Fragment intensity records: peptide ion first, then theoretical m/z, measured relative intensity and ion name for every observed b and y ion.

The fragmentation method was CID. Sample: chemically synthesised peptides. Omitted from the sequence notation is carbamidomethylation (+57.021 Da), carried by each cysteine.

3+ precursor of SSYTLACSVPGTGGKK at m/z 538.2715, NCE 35
719.872/100 y14²⁺
638.340/77 y13²⁺
531.274/40 y11²⁺
587.816/30 y12²⁺
644.373/26 y7
322.690/12 y7²⁺
763.388/9 y15²⁺
495.755/8 y10²⁺
175.071/7 b2
439.182/6 b4
372.224/3 y8²⁺
490.298/3 y5
552.266/3 b5
623.304/3 b6
338.135/2 b3
389.251/2 y4
733.851/2 b15²⁺
830.473/2 y9
415.740/1 y9²⁺
743.441/1 y8

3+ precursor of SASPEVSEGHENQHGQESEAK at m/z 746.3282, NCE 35
996.438/100 y18²⁺
833.856/46 y15²⁺
883.390/31 y16²⁺
1039.954/26 y19²⁺
1010.417/23 b19²⁺
725.819/15 y13²⁺
947.912/10 y17²⁺
697.308/8 y12²⁺
790.340/8 y14²⁺
571.272/5 b6
628.779/5 y11²⁺
1045.936/5 b20²⁺
564.257/3 y10²⁺

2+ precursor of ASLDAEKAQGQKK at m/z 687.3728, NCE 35
787.478/100 y7
659.383/94 y6
608.338/82 y11²⁺
494.283/71 y9²⁺
916.521/59 y8
987.558/56 y9
551.796/52 y10²⁺
914.458/51 b9
1099.538/43 b11
460.288/39 y4
1227.633/39 b12
651.854/35 y12²⁺
786.399/34 b8
587.267/25 b6
1102.585/25 y10
588.346/22 y5
614.320/22 b12²⁺
387.187/15 b4
275.208/13 y2
715.362/13 b7
458.225/10 b5
971.479/8 b10
272.160/5 b3
394.243/5 y7²⁺
1215.669/4 y11
486.243/3 b10²⁺

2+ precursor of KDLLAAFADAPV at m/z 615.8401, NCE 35
1016.541/100 b10
215.139/47 y2
759.440/46 b7
557.301/27 b11²⁺
472.240/25 y5
541.334/20 b5
690.346/14 y7
830.477/13 b8
945.504/12 b9
470.297/10 b4
761.383/9 y8
286.176/7 y3
473.256/6 b9²⁺
401.203/4 y4
508.774/4 b10²⁺
357.213/3 b3
874.467/3 y9
244.129/2 b2
987.551/1 y10

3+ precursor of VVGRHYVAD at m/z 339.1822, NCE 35
441.751/100 b8²⁺
406.232/25 b7²⁺
409.201/23 y7²⁺
458.735/18 y8²⁺
134.045/12 y1
205.082/4 y2
356.698/4 b6²⁺
199.144/3 b2
275.166/1 b5²⁺

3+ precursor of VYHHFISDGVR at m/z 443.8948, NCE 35
534.273/100 y9²⁺
533.268/72 y5
399.208/53 b6²⁺
331.209/21 y3
615.804/21 y10²⁺
465.743/17 y8²⁺
500.238/13 b8²⁺
646.352/13 y6
684.325/12 b5
342.666/11 b5²⁺
537.257/11 b4
528.749/10 b9²⁺
263.139/7 b2
400.198/7 b3
793.420/6 y7
397.214/3 y7²⁺
578.283/3 b10²⁺
930.479/3 y8
175.119/2 y1
267.138/2 y5²⁺
323.680/2 y6²⁺
797.409/2 b6

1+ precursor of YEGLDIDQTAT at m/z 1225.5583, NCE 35
1106.500/100 b10
1035.463/47 b9
934.415/33 b8
806.357/32 b7
691.330/18 b6
933.452/14 y9
578.246/12 b5
1062.495/5 y10
763.347/4 y7
463.219/2 b4
535.236/2 y5
648.320/2 y6
876.431/2 y8
420.209/1 y4

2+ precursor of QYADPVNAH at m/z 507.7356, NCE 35
537.278/100 y5
652.305/12 y6
723.342/12 y7
269.143/10 y5²⁺
341.157/8 y3
478.193/7 b4
292.129/5 b2
326.656/3 y6²⁺
362.175/3 y7²⁺
363.166/3 b3
227.114/2 y2
440.225/2 y4
443.706/2 y8²⁺
156.077/1 y1

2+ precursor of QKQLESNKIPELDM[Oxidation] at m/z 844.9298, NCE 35
620.260/100 y5
780.901/70 y13²⁺
762.407/67 b13²⁺
1069.600/36 b9
733.344/19 y6
704.893/13 b12²⁺
1062.514/13 y9
828.421/12 b7
394.164/9 y3
714.378/9 b6
648.351/6 b11²⁺
1295.695/6 b11
1408.779/6 b12
627.346/4 b5
716.853/4 y12²⁺
956.516/4 b8
1191.556/4 y10
281.080/3 y2
488.244/3 y8²⁺
583.830/3 b10²⁺
652.824/3 y11²⁺
861.439/3 y7
975.482/3 y8
1166.653/3 b10
1304.640/3 y11
1432.699/3 y12

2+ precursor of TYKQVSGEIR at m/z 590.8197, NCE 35
788.426/100 y7
458.764/87 y8²⁺
561.299/58 y5
660.367/58 y6
288.203/32 y2
521.272/29 b4
916.521/21 y8
893.436/16 b8
474.267/15 y4
620.340/15 b5
540.296/12 y9²⁺
265.118/6 b2
503.764/6 b9²⁺
707.372/6 b6
1006.520/6 b9
393.213/5 b3
417.246/3 y3
175.119/2 y1
394.717/2 y7²⁺

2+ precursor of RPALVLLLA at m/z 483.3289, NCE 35
438.805/100 b8²⁺
382.263/24 b7²⁺
763.519/24 b7
203.139/7 y2
650.435/4 b6
429.307/2 y4
537.351/2 b5
316.223/1 y3

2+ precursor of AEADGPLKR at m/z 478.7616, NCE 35
378.722/100 y7²⁺
570.372/70 y5
387.151/31 b4
201.087/26 b2
285.690/25 y5²⁺
756.436/22 y7
685.399/14 y6
443.243/10 y8²⁺
513.351/8 y4
272.124/6 b3
343.203/5 y6²⁺
175.119/4 y1
303.214/4 y2
444.173/2 b5
654.309/2 b7
782.404/2 b8
416.298/1 y3

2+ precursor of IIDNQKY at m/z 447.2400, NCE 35
667.305/100 y5
227.175/25 b2
182.081/14 y1
712.399/13 b6
438.235/12 y3
552.278/7 y4
780.389/6 y6
342.202/4 b3
584.304/4 b5
310.176/3 y2
356.703/3 b6²⁺
390.698/3 y6²⁺